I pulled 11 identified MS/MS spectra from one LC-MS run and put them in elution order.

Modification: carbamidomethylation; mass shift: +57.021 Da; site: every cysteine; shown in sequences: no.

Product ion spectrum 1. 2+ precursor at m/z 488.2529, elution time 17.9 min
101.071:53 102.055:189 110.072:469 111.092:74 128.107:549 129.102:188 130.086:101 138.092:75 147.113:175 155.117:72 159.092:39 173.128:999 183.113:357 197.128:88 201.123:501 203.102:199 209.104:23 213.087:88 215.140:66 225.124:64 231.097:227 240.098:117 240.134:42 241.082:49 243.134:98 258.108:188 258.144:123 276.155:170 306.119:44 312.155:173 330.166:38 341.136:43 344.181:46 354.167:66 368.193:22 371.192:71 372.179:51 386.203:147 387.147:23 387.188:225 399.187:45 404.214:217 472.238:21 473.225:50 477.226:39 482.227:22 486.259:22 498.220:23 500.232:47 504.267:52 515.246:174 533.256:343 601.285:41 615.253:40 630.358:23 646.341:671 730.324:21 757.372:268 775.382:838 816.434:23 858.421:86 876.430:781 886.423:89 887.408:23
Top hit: VTELEQEK, very strong, 99%
Protein's organism: Mus musculus
Assignments:
mz,ion
101.071,immonium Q
102.055,immonium E
129.102,y1-H2O
130.086,y1-NH3
147.113,y1
173.128,a2
183.113,b2-H2O
201.123,b2
203.102,int. TE-CO
213.087,int. TE-H2O
215.140,int. EL-CO
225.124,int. EL-H2O
231.097,int. TE
240.098,int. EQ-H2O
243.134,int. EL
258.108,int. EQ
258.144,y2-H2O
276.155,y2
312.155,b3-H2O
330.166,b3
344.181,int. TEL
354.167,int. ELE-H2O
371.192,int. LEQ
372.179,int. ELE
386.203,y3-H2O
387.188,y3-NH3
404.214,y3
473.225,int. TELE
500.232,int. ELEQ
515.246,y4-H2O
533.256,y4
646.341,y5
757.372,y6-H2O
775.382,y6
858.421,y7-H2O
876.430,y7

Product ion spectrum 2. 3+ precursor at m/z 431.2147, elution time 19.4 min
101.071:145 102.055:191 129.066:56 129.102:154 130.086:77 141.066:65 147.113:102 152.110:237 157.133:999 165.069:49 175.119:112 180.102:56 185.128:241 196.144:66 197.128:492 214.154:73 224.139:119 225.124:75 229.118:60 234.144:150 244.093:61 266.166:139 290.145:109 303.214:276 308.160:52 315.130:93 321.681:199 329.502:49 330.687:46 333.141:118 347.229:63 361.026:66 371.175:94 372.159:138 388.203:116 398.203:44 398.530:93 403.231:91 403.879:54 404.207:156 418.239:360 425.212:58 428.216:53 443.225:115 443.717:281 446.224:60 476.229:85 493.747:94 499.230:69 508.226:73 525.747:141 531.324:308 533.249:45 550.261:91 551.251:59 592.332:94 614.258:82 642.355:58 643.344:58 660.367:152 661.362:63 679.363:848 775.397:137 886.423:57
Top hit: QLM[Oxidation]QDELDRK, very strong, 99%
Protein's organism: Mus musculus
Assignments:
mz,ion
101.071,a1
102.055,immonium E
129.102,y1-H2O
130.086,y1-NH3
147.113,y1
152.110,y2²⁺
214.154,a2
224.139,b2-H2O
225.124,b2-NH3
229.118,int. LD
244.093,int. QD
266.166,y4²⁺
303.214,y2
321.681,y5-H2O²⁺
330.687,y5²⁺
371.175,b3-H2O
372.159,b3-NH3
388.203,y6²⁺
418.239,y3
425.212,precursor-H2O³⁺
443.225,y7-H2O²⁺
443.717,y7-NH3²⁺
493.747,y8-CH4SO²⁺
499.230,b4-H2O
525.747,y8²⁺
531.324,y4
614.258,b5-H2O
642.355,y5-H2O
643.344,y5-NH3
660.367,y5
775.397,y6
886.423,y7-NH3

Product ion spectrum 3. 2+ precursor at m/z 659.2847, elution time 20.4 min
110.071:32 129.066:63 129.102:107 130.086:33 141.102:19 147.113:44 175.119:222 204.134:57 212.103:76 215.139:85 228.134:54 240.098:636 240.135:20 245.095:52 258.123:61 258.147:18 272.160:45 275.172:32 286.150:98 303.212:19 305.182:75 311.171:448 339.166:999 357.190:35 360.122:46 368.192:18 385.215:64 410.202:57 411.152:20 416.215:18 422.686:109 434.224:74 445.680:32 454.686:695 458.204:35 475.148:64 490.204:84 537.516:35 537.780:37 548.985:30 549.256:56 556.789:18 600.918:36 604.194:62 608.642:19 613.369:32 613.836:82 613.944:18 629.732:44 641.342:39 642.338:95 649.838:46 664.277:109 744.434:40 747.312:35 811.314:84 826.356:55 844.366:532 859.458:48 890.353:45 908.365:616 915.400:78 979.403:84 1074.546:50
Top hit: [Gln->pyro-Glu]-QQVAPM[Oxidation]DDETGK, very strong, 99%
Protein's organism: Mus musculus
Assignments:
mz,ion
129.102,y1-H2O
130.086,y1-NH3
147.113,y1
204.134,y2
212.103,a2
228.134,int. QV
240.098,b2
245.095,int. PM[Oxidation]
305.182,y3
311.171,a3
339.166,b3
360.122,int. PM[Oxidation]D
410.202,b4
416.215,y4-H2O
422.686,y8-CH4SO²⁺
434.224,y4
445.680,y8-H2O²⁺
454.686,y8²⁺
458.204,y9-CH4SO²⁺
475.148,int. PM[Oxidation]DD
490.204,y9²⁺
549.256,y5
604.194,int. PM[Oxidation]DDE
664.277,y6
747.312,y7-CH4SO
811.314,y7
844.366,y8-CH4SO
890.353,y8-H2O
908.365,y8
915.400,y9-CH4SO
979.403,y9

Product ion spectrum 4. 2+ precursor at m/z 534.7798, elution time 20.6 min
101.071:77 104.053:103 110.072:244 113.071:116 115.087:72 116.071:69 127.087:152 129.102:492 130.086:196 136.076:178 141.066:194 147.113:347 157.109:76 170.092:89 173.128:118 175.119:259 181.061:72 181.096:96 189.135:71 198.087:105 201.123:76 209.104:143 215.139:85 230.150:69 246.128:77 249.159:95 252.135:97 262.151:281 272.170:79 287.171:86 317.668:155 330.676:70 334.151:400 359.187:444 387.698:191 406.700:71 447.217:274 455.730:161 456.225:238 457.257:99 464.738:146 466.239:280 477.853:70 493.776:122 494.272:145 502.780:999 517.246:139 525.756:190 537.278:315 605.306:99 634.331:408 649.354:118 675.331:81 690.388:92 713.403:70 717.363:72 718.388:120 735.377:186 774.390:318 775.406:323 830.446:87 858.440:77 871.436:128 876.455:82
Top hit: RPSYTLGM[Oxidation]K, strong, 90%
Protein's organism: Mus musculus
Assignments:
mz,ion
104.053,immonium M
129.102,y1-H2O
130.086,y1-NH3
136.076,immonium Y
147.113,y1
230.150,y2-CH4SO
287.171,y3-CH4SO
502.780,precursor-CH4SO²⁺
605.306,b5
690.388,a6
718.388,b6
775.406,b7

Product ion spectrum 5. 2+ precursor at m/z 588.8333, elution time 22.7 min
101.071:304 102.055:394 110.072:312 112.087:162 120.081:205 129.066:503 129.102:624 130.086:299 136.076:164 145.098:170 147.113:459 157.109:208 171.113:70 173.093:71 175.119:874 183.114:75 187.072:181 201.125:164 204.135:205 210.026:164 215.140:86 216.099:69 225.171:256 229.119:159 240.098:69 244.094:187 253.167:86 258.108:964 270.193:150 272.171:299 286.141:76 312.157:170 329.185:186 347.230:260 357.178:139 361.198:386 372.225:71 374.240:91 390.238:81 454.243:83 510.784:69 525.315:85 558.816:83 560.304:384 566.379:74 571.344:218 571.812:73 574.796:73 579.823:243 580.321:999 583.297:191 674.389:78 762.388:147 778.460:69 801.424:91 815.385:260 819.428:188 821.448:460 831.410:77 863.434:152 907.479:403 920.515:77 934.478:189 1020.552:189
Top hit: RLPNLPSHSR, very strong, 99%
Assignments:
mz,ion
110.072,immonium H
112.087,immonium R-NH3
157.109,y1-H2O
175.119,y1
253.167,b2-NH3
270.193,b2
454.243,y8²⁺
510.784,y9²⁺
580.321,precursor-NH3²⁺
583.297,y5
778.460,b7
907.479,y8

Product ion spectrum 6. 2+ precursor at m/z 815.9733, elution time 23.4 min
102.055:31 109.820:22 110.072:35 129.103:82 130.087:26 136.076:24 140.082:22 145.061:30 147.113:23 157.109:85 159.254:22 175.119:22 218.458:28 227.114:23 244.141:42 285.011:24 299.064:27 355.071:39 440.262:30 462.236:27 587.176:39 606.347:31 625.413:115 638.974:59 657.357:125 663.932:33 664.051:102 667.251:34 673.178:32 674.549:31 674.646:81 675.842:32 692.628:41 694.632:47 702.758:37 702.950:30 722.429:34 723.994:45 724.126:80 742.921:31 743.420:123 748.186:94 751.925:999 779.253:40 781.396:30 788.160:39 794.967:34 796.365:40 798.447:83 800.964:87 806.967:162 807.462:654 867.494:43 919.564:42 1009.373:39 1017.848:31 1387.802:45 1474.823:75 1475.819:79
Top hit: RSPVPARPLPPTSQK, strong, 90%
Protein's organism: Mus musculus
Assignments:
mz,ion
129.103,y1-H2O
130.087,y1-NH3
147.113,y1
227.114,b2-NH3
244.141,b2
440.262,b4
657.357,y6
742.921,b14²⁺
806.967,precursor-H2O²⁺
807.462,precursor-NH3²⁺
867.494,y8
1387.802,y13

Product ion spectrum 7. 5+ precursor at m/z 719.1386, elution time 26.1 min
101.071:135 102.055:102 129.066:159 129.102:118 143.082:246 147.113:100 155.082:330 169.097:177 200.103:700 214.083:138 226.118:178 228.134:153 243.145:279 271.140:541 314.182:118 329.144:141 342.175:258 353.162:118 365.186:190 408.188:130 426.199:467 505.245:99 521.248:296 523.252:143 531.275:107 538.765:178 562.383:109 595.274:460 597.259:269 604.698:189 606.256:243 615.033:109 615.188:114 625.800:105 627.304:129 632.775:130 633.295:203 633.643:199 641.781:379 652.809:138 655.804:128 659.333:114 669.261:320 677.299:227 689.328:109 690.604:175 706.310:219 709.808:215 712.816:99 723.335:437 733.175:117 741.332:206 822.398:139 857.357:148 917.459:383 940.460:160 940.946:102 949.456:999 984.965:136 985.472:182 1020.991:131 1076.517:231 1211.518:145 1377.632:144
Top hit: SSGPPPPSGSSGSEAAAGAAAPASQHPATGTGAVQTEAM[Oxidation]K, strong, 90%
Assignments:
mz,ion
101.071,immonium Q
102.055,immonium E
129.102,y1-H2O
147.113,y1
200.103,int. AAG
214.083,b3-H2O
228.134,int. GAV
271.140,int. AAAG
329.144,b4
353.162,y6-H2O²⁺
365.186,y3
408.188,b5-H2O
426.199,b5
505.245,b6-H2O
521.248,int. PASQH
523.252,b6
531.275,y5-CH4SO
595.274,y5
633.295,y19³⁺
659.333,y6-CH4SO
689.328,y14²⁺
706.310,y6-NH3
723.335,y6
822.398,y7
917.459,y19-CH4SO²⁺
940.460,y19-H2O²⁺
940.946,y19-NH3²⁺
949.456,y19²⁺
984.965,y20²⁺
985.472,y20²⁺ 13C
1211.518,b14

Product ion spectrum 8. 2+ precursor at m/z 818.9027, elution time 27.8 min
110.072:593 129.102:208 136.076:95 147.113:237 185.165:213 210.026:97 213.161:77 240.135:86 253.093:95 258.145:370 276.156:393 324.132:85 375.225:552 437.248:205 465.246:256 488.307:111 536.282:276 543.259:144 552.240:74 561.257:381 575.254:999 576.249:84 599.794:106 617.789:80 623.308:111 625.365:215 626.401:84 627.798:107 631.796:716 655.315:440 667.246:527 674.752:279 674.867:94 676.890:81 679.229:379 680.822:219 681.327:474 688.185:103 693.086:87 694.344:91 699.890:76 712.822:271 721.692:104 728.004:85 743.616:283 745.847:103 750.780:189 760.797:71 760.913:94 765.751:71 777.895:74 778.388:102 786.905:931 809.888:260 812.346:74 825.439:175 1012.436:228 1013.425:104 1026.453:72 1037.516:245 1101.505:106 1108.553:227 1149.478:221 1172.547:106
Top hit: VLDHAM[Oxidation]EAEHLVEK, very strong, 99%
Protein's organism: Mus musculus
Assignments:
mz,ion
110.072,immonium H
129.102,y1-H2O
147.113,y1
185.165,a2
213.161,b2
253.093,int. DH
258.145,y2-H2O
276.156,y2
324.132,int. DHA
375.225,y3
437.248,a4
465.246,b4
488.307,y4
536.282,b5
575.254,b10²⁺
625.365,y5
631.796,b11²⁺
655.315,y11²⁺
680.822,y12-CH4SO²⁺
681.327,b12²⁺
712.822,y12²⁺
745.847,b13²⁺
786.905,precursor-CH4SO²⁺
809.888,precursor-H2O²⁺
812.346,b7
825.439,y7
1012.436,b9
1037.516,y9-CH4SO
1101.505,y9
1108.553,y10-CH4SO
1149.478,b10
1172.547,y10

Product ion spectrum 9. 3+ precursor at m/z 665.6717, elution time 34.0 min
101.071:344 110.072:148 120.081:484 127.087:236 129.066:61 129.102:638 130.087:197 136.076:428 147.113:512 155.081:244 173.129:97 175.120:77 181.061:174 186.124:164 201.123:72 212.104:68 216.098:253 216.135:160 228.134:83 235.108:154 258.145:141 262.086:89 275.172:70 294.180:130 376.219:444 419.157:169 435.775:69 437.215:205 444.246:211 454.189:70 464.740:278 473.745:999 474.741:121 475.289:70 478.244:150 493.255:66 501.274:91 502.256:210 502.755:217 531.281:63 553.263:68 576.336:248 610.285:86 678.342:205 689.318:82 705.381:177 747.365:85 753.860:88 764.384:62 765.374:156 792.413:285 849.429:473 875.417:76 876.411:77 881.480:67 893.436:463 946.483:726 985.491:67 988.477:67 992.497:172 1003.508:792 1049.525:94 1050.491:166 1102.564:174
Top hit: SKLDSFSQVGPGSETVTQK, very strong, 99%
Assignments:
mz,ion
101.071,immonium Q
120.081,immonium F
127.087,int. GP-CO
129.102,y1-H2O
130.087,y1-NH3
147.113,y1
155.081,int. GP
173.129,int. TV-CO
201.123,int. TV
212.104,int. GPG
216.098,int. SQ
216.135,b2
228.134,int. QV
235.108,int. SF
258.145,y2-NH3
275.172,y2
376.219,y3
444.246,b4
464.740,y9-H2O²⁺
473.745,y9²⁺
475.289,y4
493.255,y10-H2O²⁺
502.256,y10²⁺
502.755,y10²⁺ 13C
531.281,b5
576.336,y5
678.342,b6
705.381,y6
747.365,b7-H2O
765.374,b7
792.413,y7
849.429,y8
875.417,b8-H2O
876.411,b8-NH3
893.436,b8
946.483,y9
985.491,y10-H2O
992.497,b9
1003.508,y10
1049.525,b10
1102.564,y11

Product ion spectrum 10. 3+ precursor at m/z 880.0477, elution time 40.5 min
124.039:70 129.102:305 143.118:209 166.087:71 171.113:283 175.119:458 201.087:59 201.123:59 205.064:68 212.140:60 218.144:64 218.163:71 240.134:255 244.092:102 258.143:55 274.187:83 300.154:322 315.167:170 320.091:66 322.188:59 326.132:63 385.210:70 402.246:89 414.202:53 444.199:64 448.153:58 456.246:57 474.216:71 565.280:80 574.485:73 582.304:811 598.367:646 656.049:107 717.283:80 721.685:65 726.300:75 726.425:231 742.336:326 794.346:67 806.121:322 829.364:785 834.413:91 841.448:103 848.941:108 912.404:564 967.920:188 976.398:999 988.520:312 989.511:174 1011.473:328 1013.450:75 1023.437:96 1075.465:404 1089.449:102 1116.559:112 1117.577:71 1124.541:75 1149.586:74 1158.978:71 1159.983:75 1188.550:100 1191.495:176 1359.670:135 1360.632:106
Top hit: GSLGM[Oxidation]DQGDDKSNELVM[Oxidation]SCPYFR, strong, 90%
Protein's organism: Mus musculus
Assignments:
mz,ion
143.118,int. LG-CO
171.113,int. LG
175.119,y1
201.123,int. SL
205.064,int. GM[Oxidation]
240.134,b3-H2O
244.092,int. DQ
258.143,b3
315.167,b4
320.091,int. GM[Oxidation]D
322.188,y2
448.153,int. GM[Oxidation]DQ
456.246,int. NELV
565.280,y4-NH3
582.304,y4
717.283,b14-NH3²⁺
742.336,y5
829.364,y6
912.404,y7-CH4SO
976.398,y7
1011.473,y8-CH4SO
1075.465,y8
1158.978,b21²⁺
1188.550,y9

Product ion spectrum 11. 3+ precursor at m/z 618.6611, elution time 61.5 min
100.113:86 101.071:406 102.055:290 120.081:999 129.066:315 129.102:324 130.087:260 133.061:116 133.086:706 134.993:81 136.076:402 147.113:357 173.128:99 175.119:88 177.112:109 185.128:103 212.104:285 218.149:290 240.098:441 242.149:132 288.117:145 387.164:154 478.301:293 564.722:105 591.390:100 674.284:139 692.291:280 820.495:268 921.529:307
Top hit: EQFSEALQTTQIFLAK, strong, 90%
Protein's organism: Mus musculus
Assignments:
mz,ion
101.071,immonium Q
102.055,a1
120.081,immonium F
129.102,y1-H2O
130.087,y1-NH3
147.113,y1
185.128,int. AL
218.149,y2
240.098,b2-H2O
242.149,int. LQ
288.117,int. SEA
387.164,b3-H2O
478.301,y4
591.390,y5
674.284,b6-H2O
692.291,b6
820.495,y7
921.529,y8

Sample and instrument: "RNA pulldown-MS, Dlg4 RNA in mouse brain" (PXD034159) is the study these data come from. In terms of species, the sample is from Mus musculus. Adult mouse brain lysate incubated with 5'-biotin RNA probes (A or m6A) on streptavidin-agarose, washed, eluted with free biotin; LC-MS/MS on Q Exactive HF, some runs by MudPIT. Conditions of this sample: material: brain lysate; extract: RNA pulldown eluate (biotin elution). For digestion, trypsin was used. The peptides were measured on Q Exactive HF.